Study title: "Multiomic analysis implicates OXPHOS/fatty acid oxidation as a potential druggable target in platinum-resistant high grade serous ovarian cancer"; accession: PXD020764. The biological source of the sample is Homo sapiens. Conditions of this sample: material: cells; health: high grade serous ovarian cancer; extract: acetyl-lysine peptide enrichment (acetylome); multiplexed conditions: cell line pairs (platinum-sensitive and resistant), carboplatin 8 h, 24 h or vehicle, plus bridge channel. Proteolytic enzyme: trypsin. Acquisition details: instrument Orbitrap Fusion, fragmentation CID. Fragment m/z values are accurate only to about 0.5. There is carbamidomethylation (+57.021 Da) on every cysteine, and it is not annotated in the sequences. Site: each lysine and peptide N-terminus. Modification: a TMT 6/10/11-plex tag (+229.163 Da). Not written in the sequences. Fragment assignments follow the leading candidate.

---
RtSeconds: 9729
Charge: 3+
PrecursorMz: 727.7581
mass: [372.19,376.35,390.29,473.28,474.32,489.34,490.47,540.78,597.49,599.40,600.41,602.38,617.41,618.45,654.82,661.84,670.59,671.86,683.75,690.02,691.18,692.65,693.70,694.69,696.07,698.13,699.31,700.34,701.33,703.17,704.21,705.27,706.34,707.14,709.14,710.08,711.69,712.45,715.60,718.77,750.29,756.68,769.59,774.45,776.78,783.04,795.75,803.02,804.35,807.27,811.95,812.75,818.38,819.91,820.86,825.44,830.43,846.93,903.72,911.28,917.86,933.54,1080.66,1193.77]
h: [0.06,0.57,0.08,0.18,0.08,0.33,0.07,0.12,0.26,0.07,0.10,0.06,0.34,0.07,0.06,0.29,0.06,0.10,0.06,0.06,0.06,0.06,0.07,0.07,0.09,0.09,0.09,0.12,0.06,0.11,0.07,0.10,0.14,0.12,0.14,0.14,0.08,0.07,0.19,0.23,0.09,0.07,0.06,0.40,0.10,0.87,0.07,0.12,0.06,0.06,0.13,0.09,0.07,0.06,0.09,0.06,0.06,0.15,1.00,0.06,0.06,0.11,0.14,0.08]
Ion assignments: {"376.35": "y1", "489.34": "y2", "617.41": "y3", "706.34": "b4", "933.54": "b6", "1080.66": "b7", "540.78": "b7++", "1193.77": "b8", "597.49": "b8++", "661.84": "b9++", "783.04": "b11++", "846.93": "b12++", "903.72": "b13++", "599.40": "y3-H2O", "600.41": "y3-NH3", "490.47": "y2 13C", "618.45": "y3 13C"}
Leading candidate: FVETNLFLEEIQIK [secure, 99%]
PTMs: only the fixed ones | Formula: C97[13C]8H167N19[15N]2O28 | Mass error: +1.2 ppm | Intensity explained: 52% | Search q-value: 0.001 | Taxon: Homo sapiens